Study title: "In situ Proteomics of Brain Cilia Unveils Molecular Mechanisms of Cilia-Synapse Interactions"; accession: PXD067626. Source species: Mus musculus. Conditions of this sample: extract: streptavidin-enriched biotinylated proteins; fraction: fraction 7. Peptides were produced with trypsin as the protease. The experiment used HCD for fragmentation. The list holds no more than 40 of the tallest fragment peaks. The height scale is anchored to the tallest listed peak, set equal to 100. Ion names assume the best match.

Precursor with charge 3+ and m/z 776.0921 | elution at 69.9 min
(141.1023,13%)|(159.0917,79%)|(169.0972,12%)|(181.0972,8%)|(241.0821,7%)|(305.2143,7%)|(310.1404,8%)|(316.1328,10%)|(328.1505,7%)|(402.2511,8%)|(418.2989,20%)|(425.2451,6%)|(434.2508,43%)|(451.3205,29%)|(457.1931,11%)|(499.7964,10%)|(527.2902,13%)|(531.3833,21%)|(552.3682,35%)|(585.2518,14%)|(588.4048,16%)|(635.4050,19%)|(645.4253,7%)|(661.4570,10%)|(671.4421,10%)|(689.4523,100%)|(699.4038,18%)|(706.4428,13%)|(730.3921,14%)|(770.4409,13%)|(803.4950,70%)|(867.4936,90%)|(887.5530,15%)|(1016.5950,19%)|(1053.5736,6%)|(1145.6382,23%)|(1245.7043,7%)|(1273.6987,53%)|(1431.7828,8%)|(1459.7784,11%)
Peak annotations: 141.1023 = internal-PA-CO, 159.0917 = imm. W, 169.0972 = internal-PA, 305.2143 = whole tag, 310.1404 = internal-PTE-H2O, 316.1328 = internal-PAM(+15.99), 328.1505 = internal-PTE, 402.2511 = y5-CH4SO++, 418.2989 = b1, 425.2451 = y5-H2O++, 434.2508 = y5++, 451.3205 = y1, 457.1931 = internal-PTEE, 527.2902 = y6++, 531.3833 = b2, 552.3682 = y2, 585.2518 = internal-PTEEQ, 588.4048 = b3, 635.4050 = y3-CH4SO, 661.4570 = a4, 671.4421 = b4-H2O, 689.4523 = b4, 699.4038 = y3, 706.4428 = y4-CH4SO, 770.4409 = y4, 803.4950 = y5-CH4SO, 867.4936 = y5, 887.5530 = b6, 1016.5950 = b7, 1053.5736 = y6, 1145.6382 = b8, 1245.7043 = a9, 1273.6987 = b9, 1431.7828 = a10, 1459.7784 = b10
Peptide candidates:
1. (+304.21)-LLGTPTEEQWPAM(+15.99)TK(+304.21) | 0.99
Modified residues: a TMTpro tag on the N-terminus, oxidation on M13 and a TMTpro tag on K15 | Formula: C92[13C]14H170N20[15N]4O31S | Calculated mass: 2325.2536 Da | Precursor error: +0.4 ppm | Matched intensity: 95% | Bond coverage: 13 of 14 | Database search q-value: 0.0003 | From protein: Cyclin-dependent kinase 5 (Cdk5, P49615) | Position in protein: 218-232 | Protein's organism: Mus musculus | Precursor neutral mass: 2325.254 Da | Order not fixed by the main ion series: P5-T6